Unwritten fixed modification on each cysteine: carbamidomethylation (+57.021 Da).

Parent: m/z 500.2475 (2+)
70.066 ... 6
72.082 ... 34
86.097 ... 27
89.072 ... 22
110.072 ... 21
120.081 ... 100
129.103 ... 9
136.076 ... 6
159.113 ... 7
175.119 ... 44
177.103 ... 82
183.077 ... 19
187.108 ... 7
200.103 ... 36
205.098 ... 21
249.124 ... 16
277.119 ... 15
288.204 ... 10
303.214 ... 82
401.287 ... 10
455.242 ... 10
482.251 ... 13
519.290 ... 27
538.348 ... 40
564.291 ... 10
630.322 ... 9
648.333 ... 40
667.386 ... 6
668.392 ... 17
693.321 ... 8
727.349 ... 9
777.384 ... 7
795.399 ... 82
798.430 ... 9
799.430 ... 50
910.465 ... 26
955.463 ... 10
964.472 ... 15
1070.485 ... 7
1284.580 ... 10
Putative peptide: GFFETDKR
Estimated confidence: 99%
Other candidates: none in contention
Formula: C45H66N12O14
Bonds covered: 5 of 7
Protein: Elongation factor 1-alpha (SMACR_03426, A0A8S8ZCE2)
Species: Sordaria macrospora
Neutral mass: 998.480 Da
Peaks accounted for: imm. F 120.081 | y1 175.119 | a2 177.103 | b2 205.098 | FE-CO internal 249.124 | FE internal 277.119 | y2 303.214 | y4 519.290 | y5-H2O 630.322 | y5 648.333 | y6-H2O 777.384 | y6 795.399

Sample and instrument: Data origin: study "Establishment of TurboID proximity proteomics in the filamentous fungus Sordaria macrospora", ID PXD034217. Sample source (organism): Sordaria macrospora. Conditions of this sample: material: mycelium; medium: Sordaria Westergaard's medium with 50 nM biotin and 40 mg/L arginine; time: 4 days growth; treatment: biotin boost 10 µM, 30 min; extract: biotin affinity purification (Strep-Tactin). The proteins were cleaved with trypsin. Spectra were acquired on Q Exactive HF. Fragment peaks have been charge-reduced to 1+ wherever their charge could be determined.